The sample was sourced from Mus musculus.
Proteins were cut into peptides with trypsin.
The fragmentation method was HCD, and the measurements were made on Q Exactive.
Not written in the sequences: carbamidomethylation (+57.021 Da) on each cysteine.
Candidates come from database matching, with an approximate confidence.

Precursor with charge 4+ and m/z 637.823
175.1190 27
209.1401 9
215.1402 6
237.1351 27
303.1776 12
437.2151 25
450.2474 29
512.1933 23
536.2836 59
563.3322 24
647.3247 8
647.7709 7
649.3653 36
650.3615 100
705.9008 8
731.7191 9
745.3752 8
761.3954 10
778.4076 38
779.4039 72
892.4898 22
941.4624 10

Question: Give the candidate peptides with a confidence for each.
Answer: HVAEVLEYTK[GG]DEQLESLFQR
Reliability: 0.99

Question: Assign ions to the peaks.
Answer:
| m/z | ion |
|---|---|
| 650.3615 | y5 |
| 779.4039 | y6 |
| 536.2836 | b5 |
| 778.4076 | b7 |
| 649.3653 | b6 |
| 450.2474 | y3 |
| 175.1190 | y1 |
| 237.1351 | b2 |
| 437.2151 | b4 |
| 563.3322 | y4 |
| 892.4898 | y7 |
| 303.1776 | y2 |
| 761.3954 | y6-H2O |
| 209.1401 | a2 |
| 745.3752 | y11-NH3++ |

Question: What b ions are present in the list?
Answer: b2, b4, b5, b6 and b7.